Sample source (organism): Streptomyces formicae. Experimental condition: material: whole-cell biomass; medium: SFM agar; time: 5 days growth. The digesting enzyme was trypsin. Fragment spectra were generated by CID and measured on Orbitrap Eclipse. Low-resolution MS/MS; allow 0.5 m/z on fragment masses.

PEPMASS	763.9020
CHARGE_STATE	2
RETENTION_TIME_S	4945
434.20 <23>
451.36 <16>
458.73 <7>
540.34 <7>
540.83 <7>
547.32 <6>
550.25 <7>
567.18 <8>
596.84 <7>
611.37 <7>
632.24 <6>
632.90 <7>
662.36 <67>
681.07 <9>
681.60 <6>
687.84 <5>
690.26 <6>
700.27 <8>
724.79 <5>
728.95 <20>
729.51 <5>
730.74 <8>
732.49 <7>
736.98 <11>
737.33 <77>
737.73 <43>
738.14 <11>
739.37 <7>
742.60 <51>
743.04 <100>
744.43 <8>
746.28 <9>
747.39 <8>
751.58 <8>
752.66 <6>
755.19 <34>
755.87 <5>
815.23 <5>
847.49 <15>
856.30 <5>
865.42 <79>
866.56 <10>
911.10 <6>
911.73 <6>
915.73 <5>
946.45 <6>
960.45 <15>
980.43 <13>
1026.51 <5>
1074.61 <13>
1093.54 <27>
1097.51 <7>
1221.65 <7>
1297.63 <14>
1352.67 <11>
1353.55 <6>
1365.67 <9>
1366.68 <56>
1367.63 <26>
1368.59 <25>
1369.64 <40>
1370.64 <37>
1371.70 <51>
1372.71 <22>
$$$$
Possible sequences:
1. [+304.2071]-EIDNALNFMR (almost certain)
PTMs: a TMTpro tag on the N-terminus | Theoretical neutral mass: 1525.7884 Da | Share of listed intensity explained: 29% | Backbone bonds with an ion: 8 of 9 | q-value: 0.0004 | From protein: Phospho-2-dehydro-3-deoxyheptonate aldolase (KY5_2099c, A0A291Q6K7) | Protein positions: 245-254 | Neutral mass: 1525.789 Da | Residues whose order the peaks leave open: N4-A5
Peak annotations:
- b1, 434.20
- b2, 547.32
- y4-NH3, 550.25
- y4, 567.18
- b3, 662.36
- prec-H2O^2, 755.19
- b5, 847.49
- y7, 865.42
- y7 M+1, 866.56
- b6, 960.45
- y8, 980.43
- b7, 1074.61
- y9, 1093.54
- b8, 1221.65
- b9, 1352.67
- b9 M+1, 1353.55